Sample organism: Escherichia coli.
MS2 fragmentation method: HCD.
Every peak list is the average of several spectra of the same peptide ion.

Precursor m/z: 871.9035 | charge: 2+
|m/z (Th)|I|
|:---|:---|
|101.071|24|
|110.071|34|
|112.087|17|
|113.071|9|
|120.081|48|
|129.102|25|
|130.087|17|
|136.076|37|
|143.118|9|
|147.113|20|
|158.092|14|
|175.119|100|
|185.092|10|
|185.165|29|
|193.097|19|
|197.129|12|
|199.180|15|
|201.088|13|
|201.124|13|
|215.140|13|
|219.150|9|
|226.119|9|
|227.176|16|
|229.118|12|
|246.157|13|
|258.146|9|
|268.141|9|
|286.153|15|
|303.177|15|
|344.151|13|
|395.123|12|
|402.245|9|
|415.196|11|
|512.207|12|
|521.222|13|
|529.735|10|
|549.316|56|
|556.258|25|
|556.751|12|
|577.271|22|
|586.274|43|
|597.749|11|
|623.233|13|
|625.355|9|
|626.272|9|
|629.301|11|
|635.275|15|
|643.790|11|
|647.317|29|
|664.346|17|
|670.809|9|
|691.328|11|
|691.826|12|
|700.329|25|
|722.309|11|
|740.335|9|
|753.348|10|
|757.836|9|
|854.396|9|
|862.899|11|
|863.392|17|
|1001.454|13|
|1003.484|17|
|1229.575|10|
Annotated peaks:
y1	175.119
y4	549.316
imm. F	120.081
y5-NH3	647.317
y11++	700.329
imm. Q	101.071
y8-NH3	1003.484
imm. R-NH3	112.087
precursor-NH3++	863.392
y5	664.346
y2	303.177
y10-NH3++	635.275
y2-NH3	286.153
y1-NH3	158.092
b3	344.151
a2	201.124
b2	229.118
y11-NH3++	691.826
y10++	643.790
precursor-H2O++	862.899
y11-H2O++	691.328
y3	402.245
y12++	757.836
Sequence: IDDIDLNLEDFVQR + a potassium ion in place of a proton (+37.956 Da) (site open)
P(correct): 0.99
Species: Escherichia coli